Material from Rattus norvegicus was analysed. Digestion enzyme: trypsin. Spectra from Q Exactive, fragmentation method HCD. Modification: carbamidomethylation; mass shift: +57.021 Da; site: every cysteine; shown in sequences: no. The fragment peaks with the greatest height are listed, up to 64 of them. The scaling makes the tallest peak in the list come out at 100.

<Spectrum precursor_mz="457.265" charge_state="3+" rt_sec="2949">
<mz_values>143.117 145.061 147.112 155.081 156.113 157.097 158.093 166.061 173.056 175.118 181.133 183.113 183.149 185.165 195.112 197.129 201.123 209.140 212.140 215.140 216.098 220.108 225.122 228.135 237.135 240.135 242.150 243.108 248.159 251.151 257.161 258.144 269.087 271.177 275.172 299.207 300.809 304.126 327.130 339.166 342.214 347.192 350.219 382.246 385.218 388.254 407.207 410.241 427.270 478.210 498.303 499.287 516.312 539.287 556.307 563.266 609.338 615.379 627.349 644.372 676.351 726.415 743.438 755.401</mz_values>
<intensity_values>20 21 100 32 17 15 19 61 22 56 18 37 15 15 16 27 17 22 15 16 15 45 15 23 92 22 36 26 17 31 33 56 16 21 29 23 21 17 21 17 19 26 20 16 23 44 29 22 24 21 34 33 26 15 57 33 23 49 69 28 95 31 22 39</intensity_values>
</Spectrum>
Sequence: KGIQEAQVQLQK, high, 99%
Mods: none | Elemental formula: C59H104N18O19 | Theoretical neutral mass: 1368.7725 Da | Intensity explained: 38% | Neutral mass: 1368.773 Da
Ion assignments: 147.11 -> y1, 257.16 -> y2-18, 258.14 -> y2-17, 275.17 -> y2, 299.21 -> b3, 388.25 -> y3, 410.24 -> b4-17, 427.27 -> b4, 498.30 -> y4-18, 499.29 -> y4-17, 516.31 -> y4, 539.29 -> b5-17, 556.31 -> b5, 609.34 -> b6-18, 615.38 -> y5, 627.35 -> b6, 726.42 -> y6-17, 743.44 -> y6, 755.40 -> b7